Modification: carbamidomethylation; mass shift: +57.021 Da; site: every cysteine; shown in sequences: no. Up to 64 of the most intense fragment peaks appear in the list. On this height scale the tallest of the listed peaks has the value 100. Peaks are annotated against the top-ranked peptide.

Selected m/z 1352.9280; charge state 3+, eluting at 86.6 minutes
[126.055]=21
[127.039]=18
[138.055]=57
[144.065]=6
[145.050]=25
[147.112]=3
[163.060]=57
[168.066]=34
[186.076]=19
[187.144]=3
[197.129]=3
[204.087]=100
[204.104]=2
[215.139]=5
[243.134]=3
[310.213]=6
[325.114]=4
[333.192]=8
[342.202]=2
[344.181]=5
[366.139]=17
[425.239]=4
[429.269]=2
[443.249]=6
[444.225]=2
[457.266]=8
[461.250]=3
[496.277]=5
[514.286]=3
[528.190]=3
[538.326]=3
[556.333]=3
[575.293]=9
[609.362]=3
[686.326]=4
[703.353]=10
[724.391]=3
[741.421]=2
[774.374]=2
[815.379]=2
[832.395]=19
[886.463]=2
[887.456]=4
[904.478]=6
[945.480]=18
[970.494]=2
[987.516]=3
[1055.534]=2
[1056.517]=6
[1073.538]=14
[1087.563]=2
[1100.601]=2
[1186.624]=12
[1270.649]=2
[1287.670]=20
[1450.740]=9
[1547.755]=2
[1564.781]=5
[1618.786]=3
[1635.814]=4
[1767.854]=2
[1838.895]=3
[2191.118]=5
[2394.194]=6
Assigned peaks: none made
Assignment: not identified
Measured neutral mass: 4055.762 Da

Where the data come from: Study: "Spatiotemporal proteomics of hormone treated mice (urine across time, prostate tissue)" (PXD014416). Source species: Mus musculus. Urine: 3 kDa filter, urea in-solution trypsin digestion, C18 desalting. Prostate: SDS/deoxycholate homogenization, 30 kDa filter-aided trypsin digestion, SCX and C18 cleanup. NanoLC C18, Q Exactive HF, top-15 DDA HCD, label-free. Conditions of this sample: material: prostate; treatment: untreated; time: 8 weeks. Digestion: trypsin. MS2 fragmentation method: HCD.